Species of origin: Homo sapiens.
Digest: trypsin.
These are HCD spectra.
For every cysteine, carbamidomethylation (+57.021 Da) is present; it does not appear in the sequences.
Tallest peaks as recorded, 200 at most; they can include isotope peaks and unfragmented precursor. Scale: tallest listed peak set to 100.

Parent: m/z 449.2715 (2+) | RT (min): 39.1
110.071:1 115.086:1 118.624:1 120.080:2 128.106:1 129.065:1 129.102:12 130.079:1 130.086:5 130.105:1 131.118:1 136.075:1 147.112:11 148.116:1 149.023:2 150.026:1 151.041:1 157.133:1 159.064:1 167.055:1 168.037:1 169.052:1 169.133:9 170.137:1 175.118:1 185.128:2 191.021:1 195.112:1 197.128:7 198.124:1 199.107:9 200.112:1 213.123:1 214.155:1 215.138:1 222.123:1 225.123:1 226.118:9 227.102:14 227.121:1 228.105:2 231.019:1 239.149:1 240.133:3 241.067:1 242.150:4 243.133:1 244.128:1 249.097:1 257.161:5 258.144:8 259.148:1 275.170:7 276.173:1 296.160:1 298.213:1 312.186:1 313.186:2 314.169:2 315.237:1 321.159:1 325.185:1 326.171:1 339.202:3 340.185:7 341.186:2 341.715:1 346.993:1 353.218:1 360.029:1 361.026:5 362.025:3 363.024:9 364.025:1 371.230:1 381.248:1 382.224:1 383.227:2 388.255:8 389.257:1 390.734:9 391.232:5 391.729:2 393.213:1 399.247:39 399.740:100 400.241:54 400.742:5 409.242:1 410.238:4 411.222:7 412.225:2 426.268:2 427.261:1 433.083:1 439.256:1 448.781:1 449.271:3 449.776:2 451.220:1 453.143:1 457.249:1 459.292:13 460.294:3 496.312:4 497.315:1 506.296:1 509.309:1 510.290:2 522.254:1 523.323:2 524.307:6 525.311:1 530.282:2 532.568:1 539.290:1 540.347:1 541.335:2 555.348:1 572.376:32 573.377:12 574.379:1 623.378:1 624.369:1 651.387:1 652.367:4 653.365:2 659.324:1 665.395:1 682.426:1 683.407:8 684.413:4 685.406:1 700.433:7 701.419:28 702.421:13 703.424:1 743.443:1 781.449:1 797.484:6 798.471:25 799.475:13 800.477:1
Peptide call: VPQ[+0.9840]LALQK
Certainty: 99%
Lower-ranked matches: none close
Mods: deamidation on Q3
Molecular formula: C41H72N10O12
Monoisotopic mass: 896.5331 Da
Precursor mass error: -5.2 ppm
Intensity explained: 73%
Bond coverage: 7 of 7
Protein match: Leucine-rich repeat neuronal protein 1 (LRRN1, Q6UXK5)
Residues the ladder does not order: none
Annotation: 399.740 = y7(2+), 400.241 = y7(2+) isotope, 572.376 = y5, 701.419 = y6, 798.471 = y7, 227.102 = int. PQ[+0.9840], 799.475 = y7 isotope, 459.292 = y4, 702.421 = y6 isotope, 129.102 = y1-H2O, 573.377 = y5 isotope, 147.112 = y1, 169.133 = a2, 199.107 = int. PQ[+0.9840]-CO, 258.144 = y2-NH3, 388.255 = y3, 411.222 = int. PQ[+0.9840]LA, 197.128 = b2, 275.170 = y2, 340.185 = int. PQ[+0.9840]L, 524.307 = int. PQ[+0.9840]LAL, 400.742 = y7(2+) 2nd isotope, 257.161 = y2-H2O, 130.086 = y1-NH3, 652.367 = int. PQ[+0.9840]LALQ, 242.150 = int. LQ, 460.294 = y4 isotope, 449.271 = prec(2+), 313.186 = int. ALQ, 426.268 = int. LALQ, 412.225 = int. PQ[+0.9840]LA isotope, 449.776 = prec(2+) isotope, 510.290 = b5, 341.186 = int. PQ[+0.9840]L isotope, 185.128 = int. LA, 228.105 = int. PQ[+0.9840] isotope, 653.365 = int. PQ[+0.9840]LALQ isotope, 314.169 = int. Q[+0.9840]LA, 525.311 = int. PQ[+0.9840]LAL isotope, 800.477 = y7 2nd isotope, 703.424 = y6 2nd isotope, 555.348 = y5-NH3, 389.257 = y3 isotope, 326.171 = b3, 781.449 = y7-NH3, 623.378 = b6, 215.138 = int. Q[+0.9840]L-CO, 298.213 = int. LAL, 200.112 = int. PQ[+0.9840]-CO isotope, 259.148 = y2-NH3 isotope, 243.133 = int. Q[+0.9840]L, 148.116 = y1 isotope, 574.379 = y5 2nd isotope, 157.133 = int. LA-CO, 276.173 = y2 isotope, 170.137 = a2 isotope, 371.230 = y3-NH3, 130.105 = y1-H2O isotope, 439.256 = b4, 214.155 = int. LQ-CO